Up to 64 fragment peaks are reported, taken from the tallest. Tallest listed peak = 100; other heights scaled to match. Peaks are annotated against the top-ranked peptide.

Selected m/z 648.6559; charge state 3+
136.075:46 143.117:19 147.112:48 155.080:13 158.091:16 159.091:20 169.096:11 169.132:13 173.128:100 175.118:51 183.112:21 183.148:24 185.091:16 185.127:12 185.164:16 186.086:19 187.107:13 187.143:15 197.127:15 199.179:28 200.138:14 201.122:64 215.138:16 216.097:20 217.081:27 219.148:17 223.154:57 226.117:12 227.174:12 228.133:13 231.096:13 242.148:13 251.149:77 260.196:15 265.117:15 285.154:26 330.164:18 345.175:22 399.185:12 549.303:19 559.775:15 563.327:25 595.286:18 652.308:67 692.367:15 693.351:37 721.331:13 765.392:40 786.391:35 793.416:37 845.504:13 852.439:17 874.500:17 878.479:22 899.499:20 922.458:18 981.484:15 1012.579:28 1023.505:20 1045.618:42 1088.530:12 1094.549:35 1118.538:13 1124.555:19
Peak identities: y1 +R (175.12); y4 +FLQ (563.33); y5 +E (692.37); y6 +T (793.42); y7 +E (922.46); y8 +T (1023.51); y9 +T (1124.56); b2 +QV (228.13); b6 (721.33); y1-NH3 (158.09); a2 (200.14)
Leading candidate: QVFMSQVTTETEFLQR (confident)
Mods: none
Chemical formula: C85H134N22O28S
Precursor error: +0.0 ppm
Intensity explained: 15%
Protein's organism: Sparus aurata

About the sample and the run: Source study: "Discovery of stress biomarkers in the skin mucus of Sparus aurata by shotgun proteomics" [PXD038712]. Species: Sparus aurata. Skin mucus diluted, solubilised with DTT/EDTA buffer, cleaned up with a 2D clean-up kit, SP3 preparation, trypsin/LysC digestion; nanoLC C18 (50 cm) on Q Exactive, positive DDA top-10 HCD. Recorded for this sample: material: skin mucus; treatment: hypoxia. Enzyme: trypsin. For these measurements the instrument was Q Exactive.